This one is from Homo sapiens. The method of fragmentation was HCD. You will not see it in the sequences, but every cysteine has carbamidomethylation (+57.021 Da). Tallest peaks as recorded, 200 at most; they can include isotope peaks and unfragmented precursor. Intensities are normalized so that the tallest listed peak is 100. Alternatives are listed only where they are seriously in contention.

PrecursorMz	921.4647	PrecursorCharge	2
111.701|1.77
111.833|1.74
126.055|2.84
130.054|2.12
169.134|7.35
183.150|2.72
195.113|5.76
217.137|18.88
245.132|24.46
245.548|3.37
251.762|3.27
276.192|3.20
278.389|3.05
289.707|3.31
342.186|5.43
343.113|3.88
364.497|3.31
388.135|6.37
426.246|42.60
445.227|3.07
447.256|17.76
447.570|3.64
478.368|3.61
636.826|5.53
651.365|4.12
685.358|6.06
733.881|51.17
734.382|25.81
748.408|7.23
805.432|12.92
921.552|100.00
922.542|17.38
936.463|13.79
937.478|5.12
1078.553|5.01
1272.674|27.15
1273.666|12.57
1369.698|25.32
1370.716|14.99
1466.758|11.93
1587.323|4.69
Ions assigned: 195.113 -> int. PP; 217.137 -> a2; 245.132 -> b2; 426.246 -> y4; 636.826 -> y14 2+; 651.365 -> y7; 685.358 -> y15 2+; 733.881 -> y16 2+; 734.382 -> y16 2+ 13C; 748.408 -> y8; 805.432 -> y9; 936.463 -> y10; 1078.553 -> y12; 1272.674 -> y14; 1273.666 -> y14 13C; 1369.698 -> y15; 1466.758 -> y16
Putative peptide: LMMPPPPAAMGPPGAPPGR [very high]
Chemical formula: C82H132N22O20S3
Precursor mass error: -0.1 ppm
Protein match: Segment polarity protein dishevelled homolog DVL-3 (DVL3, Q92997)
Organism: Homo sapiens
Precursor neutral mass: 1840.915 Da